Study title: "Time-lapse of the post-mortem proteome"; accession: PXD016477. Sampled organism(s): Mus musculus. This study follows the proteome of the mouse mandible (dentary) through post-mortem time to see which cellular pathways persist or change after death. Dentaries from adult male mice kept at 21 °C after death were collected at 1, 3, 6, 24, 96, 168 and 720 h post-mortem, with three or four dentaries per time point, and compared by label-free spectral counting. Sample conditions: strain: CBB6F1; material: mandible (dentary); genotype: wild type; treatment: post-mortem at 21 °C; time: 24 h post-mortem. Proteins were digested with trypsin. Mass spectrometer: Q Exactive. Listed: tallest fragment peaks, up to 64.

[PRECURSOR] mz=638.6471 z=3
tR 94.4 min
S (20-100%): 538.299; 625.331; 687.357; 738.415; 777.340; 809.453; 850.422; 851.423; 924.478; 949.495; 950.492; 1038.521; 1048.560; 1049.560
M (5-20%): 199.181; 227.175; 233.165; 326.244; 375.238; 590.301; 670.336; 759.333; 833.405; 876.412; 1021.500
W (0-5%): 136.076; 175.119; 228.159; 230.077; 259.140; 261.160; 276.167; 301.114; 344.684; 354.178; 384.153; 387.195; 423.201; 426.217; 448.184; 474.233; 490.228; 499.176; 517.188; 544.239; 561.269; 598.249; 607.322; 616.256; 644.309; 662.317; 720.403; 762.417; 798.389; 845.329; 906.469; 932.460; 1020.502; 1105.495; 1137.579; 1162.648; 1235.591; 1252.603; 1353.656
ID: FINDATDVNDALSYVTR
Certainty: 0.99
Alternative assignments: -
PTMs: none
Elemental formula: C83H128N22O30
Bonds covered: 14 of 16
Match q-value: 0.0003
Neutral mass: 1912.919 Da
Order not shown by the fragments: F1-I2, N3-D4
Assigned peaks:
- 175.119: y1 +R
- 276.167: y2 +T
- 375.238: y3 +V
- 538.299: y4 +Y
- 625.331: y5 +S
- 738.415: y6 +L
- 809.453: y7 +A
- 924.478: y8 +D
- 1038.521: y9 +N
- 1137.579: y10 +V
- 1353.656: y12 +TD
- 261.160: b2 +FI
- 490.228: b4 +ND
- 561.269: b5 +A
- 662.317: b6 +T
- 777.340: b7 +D
- 876.412: b8 +V
- 259.140: y2-NH3
- 607.322: y5-H2O
- 720.403: y6-H2O
- 906.469: y8-H2O
- 1020.502: y9-H2O
- 1021.500: y9-NH3
- 1235.591: y11-NH3
- 544.239: b5-NH3
- 644.309: b6-H2O
- 759.333: b7-H2O
- 233.165: a2
- 230.077: int ND
- 301.114: int NDA
- 136.076: Y immonium